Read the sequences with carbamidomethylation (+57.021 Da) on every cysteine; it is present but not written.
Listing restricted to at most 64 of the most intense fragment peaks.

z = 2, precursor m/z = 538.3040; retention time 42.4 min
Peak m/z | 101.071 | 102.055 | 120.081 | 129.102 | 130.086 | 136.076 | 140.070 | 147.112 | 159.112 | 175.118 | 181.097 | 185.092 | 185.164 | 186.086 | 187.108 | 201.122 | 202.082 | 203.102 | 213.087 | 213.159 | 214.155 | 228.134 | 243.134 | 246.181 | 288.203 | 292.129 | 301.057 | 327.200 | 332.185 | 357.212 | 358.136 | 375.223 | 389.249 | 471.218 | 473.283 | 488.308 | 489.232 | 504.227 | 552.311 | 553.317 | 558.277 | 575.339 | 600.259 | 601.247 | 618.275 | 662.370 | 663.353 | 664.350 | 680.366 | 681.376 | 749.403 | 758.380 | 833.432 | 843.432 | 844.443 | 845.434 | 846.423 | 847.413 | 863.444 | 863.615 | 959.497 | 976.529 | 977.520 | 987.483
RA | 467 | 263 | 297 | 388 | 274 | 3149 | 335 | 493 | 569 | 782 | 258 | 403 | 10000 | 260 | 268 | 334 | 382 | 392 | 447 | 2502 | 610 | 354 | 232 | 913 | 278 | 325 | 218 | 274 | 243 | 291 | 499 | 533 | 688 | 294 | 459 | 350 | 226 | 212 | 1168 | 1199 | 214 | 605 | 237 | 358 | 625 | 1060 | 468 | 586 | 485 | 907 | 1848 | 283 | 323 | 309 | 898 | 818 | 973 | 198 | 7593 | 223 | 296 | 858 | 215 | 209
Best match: VINSSSLEVK (99%)
Modified residues: none; Formula: C46H82N12O17; Calculated monoisotopic mass: 1074.5921 Da; Precursor mass error: +1.3 ppm; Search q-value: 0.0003
What each peak is: 147.112 -> y1, 246.181 -> y2, 375.223 -> y3, 488.308 -> y4, 575.339 -> y5, 662.370 -> y6, 749.403 -> y7, 863.444 -> y8, 976.529 -> y9, 213.159 -> b2, 327.200 -> b3, 129.102 -> y1-H2O, 130.086 -> y1-NH3, 357.212 -> y3-H2O, 845.434 -> y8-H2O, 846.423 -> y8-NH3, 959.497 -> y9-NH3, 185.164 -> a2, 201.122 -> int(SL), 202.082 -> int(NS), 228.134 -> int(IN), 243.134 -> int(LE), 102.055 -> immonium E
Likely co-fragmented peptide: ETYQYTIR (2+, m/z 537.27): 175.118 -> y1, 288.203 -> y2, 389.249 -> y3, 552.311 -> y4, 680.366 -> y5, 843.432 -> y6

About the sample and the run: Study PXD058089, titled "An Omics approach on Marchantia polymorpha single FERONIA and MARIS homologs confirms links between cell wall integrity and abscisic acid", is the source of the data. Sample from Marchantia polymorpha. The sample: run type: fraction series; material: thallus with rhizoids; pooled conditions: Tak-1, Tak-2, Mpfer-1, Mpmri-1; extract: strong cation exchange fractionation; fraction: SCX fraction 5. Peptides were produced with trypsin as the protease. The spectra come from Q Exactive Plus, and fragmentation was by HCD.